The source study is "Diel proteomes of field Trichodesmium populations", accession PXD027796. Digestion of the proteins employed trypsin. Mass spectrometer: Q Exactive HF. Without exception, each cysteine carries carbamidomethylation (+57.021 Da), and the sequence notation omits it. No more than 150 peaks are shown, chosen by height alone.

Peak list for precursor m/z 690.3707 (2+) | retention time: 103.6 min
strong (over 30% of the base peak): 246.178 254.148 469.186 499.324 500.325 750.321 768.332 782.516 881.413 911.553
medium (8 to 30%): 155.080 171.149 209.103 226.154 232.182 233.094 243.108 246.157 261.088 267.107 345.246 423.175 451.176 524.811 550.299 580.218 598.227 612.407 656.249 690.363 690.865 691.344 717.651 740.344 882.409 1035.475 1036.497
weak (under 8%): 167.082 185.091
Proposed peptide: EMAHEGLLPGVVK
Reliability: confident
Elemental formula: C61H102N16O18S
Precursor mass error: -0.7 ppm
Matched intensity: 78%
Backbone bonds with an ion: 8 of 12
Residues whose order the peaks leave open: E1-M2, G6-L7, P9-G10, V12-K13
Peak annotations: int(PG) (155.080); int(AH) (209.103); a(2) (233.094); y(2) (246.178); int(PGV) (254.148); b(2) (261.088); int(HE) (267.107); y(3) (345.246); b(4)-18 (451.176); b(4) (469.186); y(5) (499.324); y(5)+i (500.325); y(10)(2+) (524.811); b(5)-18 (580.218); b(5) (598.227); y(6) (612.407); b(7)-18 (750.321); b(7) (768.332); y(8) (782.516); b(8) (881.413); b(8)+i (882.409); y(9) (911.553); b(10) (1035.475)